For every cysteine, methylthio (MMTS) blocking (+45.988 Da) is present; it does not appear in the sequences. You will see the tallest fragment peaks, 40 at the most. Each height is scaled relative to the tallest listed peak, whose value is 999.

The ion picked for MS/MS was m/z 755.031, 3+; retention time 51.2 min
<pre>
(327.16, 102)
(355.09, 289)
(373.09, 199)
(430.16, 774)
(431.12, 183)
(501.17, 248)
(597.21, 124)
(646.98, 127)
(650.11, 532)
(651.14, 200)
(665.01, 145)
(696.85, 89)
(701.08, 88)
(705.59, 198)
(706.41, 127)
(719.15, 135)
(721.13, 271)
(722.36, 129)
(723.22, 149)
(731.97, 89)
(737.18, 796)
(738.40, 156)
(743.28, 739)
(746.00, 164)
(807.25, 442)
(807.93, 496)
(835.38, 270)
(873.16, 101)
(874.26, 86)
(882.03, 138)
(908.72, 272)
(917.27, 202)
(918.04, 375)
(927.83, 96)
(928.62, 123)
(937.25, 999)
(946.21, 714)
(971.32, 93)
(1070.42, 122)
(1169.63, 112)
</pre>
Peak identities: 430.16: y4 | 501.17: y5 +A | 650.11: y6 +C | 721.13: y7 +A | 835.38: y8 +N | 597.21: y12^2+ | 646.98: y13^2+ +V | 946.21: y19^2+ | 373.09: b4 | 971.32: b10 | 1070.42: b11 +V | 1169.63: b12 +V | 807.25: b17^2+ | 882.03: b18^2+ +C | 917.27: b19^2+ +A | 355.09: b4-18 | 431.12: y4 isotope | 651.14: y6 isotope
Possible sequences:
* VSSVPSNSNVVVGTTNACAPSAR [high, 90%]
Modified residues: only the fixed ones; Matched intensity: 47%; Bonds covered: 9 of 22; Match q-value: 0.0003; Organism: Homo sapiens; Observed mass: 2262.071 Da

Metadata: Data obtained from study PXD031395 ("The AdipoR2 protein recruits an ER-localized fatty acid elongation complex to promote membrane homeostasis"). The study's record names Caenorhabditis elegans and Homo sapiens. Sample details: material: whole worms; extract: anti-HA immunoprecipitate; method: Orbitrap Fusion, CID ion trap. Enzymatic digestion was performed using trypsin. Fragmented using CID. Fragment m/z values are accurate only to about 0.5.